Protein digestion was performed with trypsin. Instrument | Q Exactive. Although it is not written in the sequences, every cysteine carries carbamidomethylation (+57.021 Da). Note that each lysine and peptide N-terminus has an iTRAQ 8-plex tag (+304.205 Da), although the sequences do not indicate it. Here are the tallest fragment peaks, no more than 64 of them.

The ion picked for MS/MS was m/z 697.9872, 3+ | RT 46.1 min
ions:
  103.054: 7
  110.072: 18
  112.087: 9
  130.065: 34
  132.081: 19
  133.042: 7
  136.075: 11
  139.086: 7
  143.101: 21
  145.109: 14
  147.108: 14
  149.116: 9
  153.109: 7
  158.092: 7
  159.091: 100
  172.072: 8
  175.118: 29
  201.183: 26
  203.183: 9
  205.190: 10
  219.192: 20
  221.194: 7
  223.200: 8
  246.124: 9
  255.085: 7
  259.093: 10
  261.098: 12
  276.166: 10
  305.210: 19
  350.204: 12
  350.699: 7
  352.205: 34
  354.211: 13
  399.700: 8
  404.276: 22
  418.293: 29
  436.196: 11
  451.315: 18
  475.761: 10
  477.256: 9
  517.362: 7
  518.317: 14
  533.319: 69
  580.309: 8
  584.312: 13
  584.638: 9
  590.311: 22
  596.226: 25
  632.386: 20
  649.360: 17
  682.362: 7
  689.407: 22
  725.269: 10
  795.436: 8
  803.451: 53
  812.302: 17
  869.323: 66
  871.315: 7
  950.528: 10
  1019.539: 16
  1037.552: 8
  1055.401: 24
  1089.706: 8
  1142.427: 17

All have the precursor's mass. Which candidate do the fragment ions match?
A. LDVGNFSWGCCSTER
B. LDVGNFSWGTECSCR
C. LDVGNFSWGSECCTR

The answer is C. Match counts for b and y ions: 12 for A, 12 for B and 16 for C.

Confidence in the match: firm
Annotation: 112.09 [imm R-NH3] | 133.04 [imm C(cam)] | 158.09 [y1-NH3+] | 159.09 [imm W] | 172.07 [int. GN] | 175.12 [y1+] | 276.17 [y2+] | 305.21 [tag ion] | 418.29 [b1+] | 436.20 [y3+] | 533.32 [b2+] | 596.23 [y4+] | 632.39 [b3+] | 689.41 [b4+] | 725.27 [y5+] | 803.45 [b5+] | 812.30 [y6+] | 869.32 [y7+] | 950.53 [b6+] | 1019.54 [b7-H2O+] | 1037.55 [b7+] | 1055.40 [y8+] | 1142.43 [y9+]